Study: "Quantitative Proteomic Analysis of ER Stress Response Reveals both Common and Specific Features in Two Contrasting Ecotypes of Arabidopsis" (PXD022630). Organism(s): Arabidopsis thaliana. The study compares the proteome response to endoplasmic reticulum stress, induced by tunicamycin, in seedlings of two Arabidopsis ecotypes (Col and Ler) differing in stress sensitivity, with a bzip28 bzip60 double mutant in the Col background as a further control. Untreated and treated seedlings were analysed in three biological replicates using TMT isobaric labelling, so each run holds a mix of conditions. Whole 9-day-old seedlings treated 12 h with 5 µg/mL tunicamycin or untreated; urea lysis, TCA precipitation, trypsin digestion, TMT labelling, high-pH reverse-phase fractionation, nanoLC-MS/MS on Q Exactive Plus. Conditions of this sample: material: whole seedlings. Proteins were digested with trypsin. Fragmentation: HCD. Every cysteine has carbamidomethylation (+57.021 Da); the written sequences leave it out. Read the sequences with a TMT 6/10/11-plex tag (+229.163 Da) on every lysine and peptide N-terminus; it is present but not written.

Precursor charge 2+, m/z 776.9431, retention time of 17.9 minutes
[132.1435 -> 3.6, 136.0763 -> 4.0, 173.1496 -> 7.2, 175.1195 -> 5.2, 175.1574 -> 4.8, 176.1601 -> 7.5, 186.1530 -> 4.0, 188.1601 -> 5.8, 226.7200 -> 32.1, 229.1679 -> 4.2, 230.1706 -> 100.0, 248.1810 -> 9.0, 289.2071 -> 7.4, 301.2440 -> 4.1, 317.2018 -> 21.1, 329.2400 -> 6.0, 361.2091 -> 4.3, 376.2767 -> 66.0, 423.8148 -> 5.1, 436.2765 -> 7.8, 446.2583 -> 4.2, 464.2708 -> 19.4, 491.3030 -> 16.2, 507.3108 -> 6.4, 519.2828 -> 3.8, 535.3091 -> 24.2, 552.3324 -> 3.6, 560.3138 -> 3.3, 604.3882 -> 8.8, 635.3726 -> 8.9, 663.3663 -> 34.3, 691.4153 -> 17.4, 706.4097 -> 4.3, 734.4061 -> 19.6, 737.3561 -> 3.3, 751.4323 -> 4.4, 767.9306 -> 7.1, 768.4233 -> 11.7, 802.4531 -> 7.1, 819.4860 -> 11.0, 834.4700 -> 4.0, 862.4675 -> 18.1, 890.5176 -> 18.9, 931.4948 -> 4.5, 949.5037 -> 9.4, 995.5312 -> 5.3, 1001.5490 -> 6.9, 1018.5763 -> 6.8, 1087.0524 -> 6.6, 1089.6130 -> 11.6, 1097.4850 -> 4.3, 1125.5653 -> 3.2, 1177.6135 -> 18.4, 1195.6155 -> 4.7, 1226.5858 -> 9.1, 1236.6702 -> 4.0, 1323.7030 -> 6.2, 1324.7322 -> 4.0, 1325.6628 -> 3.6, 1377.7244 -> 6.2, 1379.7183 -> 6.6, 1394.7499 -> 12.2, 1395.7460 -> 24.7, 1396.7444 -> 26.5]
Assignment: SFAQAQSLDK, probability 90%
Formula: C63[13C]8H115N15[15N]2O21; Theoretical neutral mass: 1551.8663 Da; Share of listed intensity explained: 67%; Bonds covered: 9 of 9; Order taken from the database: none
Labelled peaks:
[132.1435 -> 3.6 = unassigned, 136.0763 -> 4.0 = unassigned, 173.1496 -> 7.2 = unassigned, 175.1195 -> 5.2 = unassigned, 175.1574 -> 4.8 = unassigned, 176.1601 -> 7.5 = unassigned, 186.1530 -> 4.0 = unassigned, 188.1601 -> 5.8 = unassigned, 226.7200 -> 32.1 = unassigned, 229.1679 -> 4.2 = unassigned, 230.1706 -> 100.0 = tag ion, 248.1810 -> 9.0 = unassigned, 289.2071 -> 7.4 = a1, 301.2440 -> 4.1 = unassigned, 317.2018 -> 21.1 = b1, 329.2400 -> 6.0 = unassigned, 361.2091 -> 4.3 = unassigned, 376.2767 -> 66.0 = y1, 423.8148 -> 5.1 = unassigned, 436.2765 -> 7.8 = a2, 446.2583 -> 4.2 = b2-H2O, 464.2708 -> 19.4 = b2, 491.3030 -> 16.2 = y2, 507.3108 -> 6.4 = a3, 519.2828 -> 3.8 = unassigned, 535.3091 -> 24.2 = b3, 552.3324 -> 3.6 = unassigned, 560.3138 -> 3.3 = unassigned, 604.3882 -> 8.8 = y3, 635.3726 -> 8.9 = a4, 663.3663 -> 34.3 = b4, 691.4153 -> 17.4 = y4, 706.4097 -> 4.3 = a5, 734.4061 -> 19.6 = b5, 737.3561 -> 3.3 = unassigned, 751.4323 -> 4.4 = unassigned, 767.9306 -> 7.1 = precursor-H2O^2+, 768.4233 -> 11.7 = precursor-NH3^2+, 802.4531 -> 7.1 = y5-NH3, 819.4860 -> 11.0 = y5, 834.4700 -> 4.0 = a6, 862.4675 -> 18.1 = b6, 890.5176 -> 18.9 = y6, 931.4948 -> 4.5 = b7-H2O, 949.5037 -> 9.4 = b7, 995.5312 -> 5.3 = unassigned, 1001.5490 -> 6.9 = y7-NH3, 1018.5763 -> 6.8 = y7, 1087.0524 -> 6.6 = unassigned, 1089.6130 -> 11.6 = y8, 1097.4850 -> 4.3 = unassigned, 1125.5653 -> 3.2 = unassigned, 1177.6135 -> 18.4 = b9, 1195.6155 -> 4.7 = unassigned, 1226.5858 -> 9.1 = unassigned, 1236.6702 -> 4.0 = y9, 1323.7030 -> 6.2 = unassigned, 1324.7322 -> 4.0 = unassigned, 1325.6628 -> 3.6 = unassigned, 1377.7244 -> 6.2 = unassigned, 1379.7183 -> 6.6 = unassigned, 1394.7499 -> 12.2 = unassigned, 1395.7460 -> 24.7 = unassigned, 1396.7444 -> 26.5 = unassigned]